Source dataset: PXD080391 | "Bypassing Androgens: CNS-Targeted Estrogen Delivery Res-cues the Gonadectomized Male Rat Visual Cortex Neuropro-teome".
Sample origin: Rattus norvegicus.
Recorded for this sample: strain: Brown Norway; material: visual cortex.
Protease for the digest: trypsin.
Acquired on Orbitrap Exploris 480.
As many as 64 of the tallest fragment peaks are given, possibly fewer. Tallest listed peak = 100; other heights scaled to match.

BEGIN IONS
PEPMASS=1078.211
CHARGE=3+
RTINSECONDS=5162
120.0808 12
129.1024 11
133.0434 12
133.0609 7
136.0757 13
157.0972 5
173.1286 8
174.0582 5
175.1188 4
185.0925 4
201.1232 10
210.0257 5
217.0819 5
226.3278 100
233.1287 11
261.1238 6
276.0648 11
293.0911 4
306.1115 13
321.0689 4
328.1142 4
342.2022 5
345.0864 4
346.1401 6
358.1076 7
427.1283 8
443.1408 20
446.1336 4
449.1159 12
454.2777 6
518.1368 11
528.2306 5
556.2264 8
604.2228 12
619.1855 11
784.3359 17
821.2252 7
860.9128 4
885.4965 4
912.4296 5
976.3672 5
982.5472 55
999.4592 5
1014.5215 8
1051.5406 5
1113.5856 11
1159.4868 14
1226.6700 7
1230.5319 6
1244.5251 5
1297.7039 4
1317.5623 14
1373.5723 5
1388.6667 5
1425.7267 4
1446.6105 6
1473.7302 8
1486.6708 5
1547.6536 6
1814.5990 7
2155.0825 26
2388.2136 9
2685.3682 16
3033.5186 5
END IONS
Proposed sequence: TVSPYPAEPYRYPASQQALMPPNLWSLR (90%)
PTMs: none
Bonds covered: 9 of 27
Protein: Brain-enriched guanylate kinase-associated protein (Begain, O88881)
Position in protein: 389-416
Taxon: Rattus norvegicus
Observed mass: 3231.611 Da
Assigned peaks: 982.5472 (y_8), 2685.3682 (y_23), 136.0757 (Imm-Y), 1113.5856 (y_9), 201.1232 (b_2), 2388.2136 (y_20), 173.1286 (a_2), 1226.6700 (y_10), 885.4965 (y_7), 1297.7039 (y_11), 175.1188 (y_1)